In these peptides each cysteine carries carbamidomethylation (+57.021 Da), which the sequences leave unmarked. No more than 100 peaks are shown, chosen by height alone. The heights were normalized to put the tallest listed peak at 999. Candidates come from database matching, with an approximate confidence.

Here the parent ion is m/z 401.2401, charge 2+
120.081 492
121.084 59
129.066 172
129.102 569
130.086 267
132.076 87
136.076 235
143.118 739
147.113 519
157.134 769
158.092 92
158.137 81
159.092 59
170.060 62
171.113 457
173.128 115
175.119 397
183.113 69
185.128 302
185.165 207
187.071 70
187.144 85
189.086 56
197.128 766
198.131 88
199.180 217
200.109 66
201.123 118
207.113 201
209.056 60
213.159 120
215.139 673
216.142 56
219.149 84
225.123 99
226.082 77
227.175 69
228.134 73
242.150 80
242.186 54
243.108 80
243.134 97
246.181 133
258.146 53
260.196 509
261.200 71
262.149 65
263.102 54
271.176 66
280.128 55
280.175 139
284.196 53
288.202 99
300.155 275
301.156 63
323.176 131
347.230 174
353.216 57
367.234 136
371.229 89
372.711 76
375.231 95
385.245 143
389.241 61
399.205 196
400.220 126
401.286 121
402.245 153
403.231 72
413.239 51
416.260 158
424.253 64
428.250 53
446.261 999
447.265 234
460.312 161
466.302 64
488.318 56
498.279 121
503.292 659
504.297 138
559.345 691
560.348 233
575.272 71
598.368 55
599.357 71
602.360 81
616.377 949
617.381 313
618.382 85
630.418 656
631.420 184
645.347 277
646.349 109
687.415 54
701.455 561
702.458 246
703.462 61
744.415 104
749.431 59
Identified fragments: y_1 147.113, y_2 260.196, y_3 389.241, y_4 446.261, y_5 559.345, y_5++ 280.175, b_2 243.134, b_4 413.239, y_1-H2O 129.102, y_1-NH3 130.086, y_2-H2O 242.186, y_3-H2O 371.229, y_4-H2O 428.250, b_2-H2O 225.123, a_2 215.139, internal LGE 300.155, a_2 isotope 216.142, y_2 isotope 261.200, internal LGE isotope 301.156, y_4 isotope 447.265, y_5 isotope 560.348
Sequence: EILGEIK (0.90)
Modified residues: none
Formula: C36H64N8O12
Theoretical neutral mass: 800.4644 Da
Measured neutral mass: 800.466 Da
Order taken from the database: E1-I2
Further peaks fit a co-eluting peptide: LGITQLR (2+, m/z 400.75): b_2 171.113, y_1 175.119, b_3 284.196, y_2 288.202, b_4 385.245, y_3 416.260, y_6 687.415

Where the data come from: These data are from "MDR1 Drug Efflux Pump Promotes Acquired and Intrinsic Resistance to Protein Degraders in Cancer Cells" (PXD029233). Species sampled: Homo sapiens. Cells lysed in HEPES/4% SDS; LysC and trypsin digestion; C18 and PGC cleanup; label-free nanoLC on a 50 cm C18 column with a 305 min gradient; Q Exactive or Q Exactive Plus, top-15 data-dependent acquisition. Sample conditions: strain: SUM159; material: cancer cells; resistance: MZ1-resistant; extract: total proteome. For digestion, trypsin was used. MS2 fragmentation method: HCD.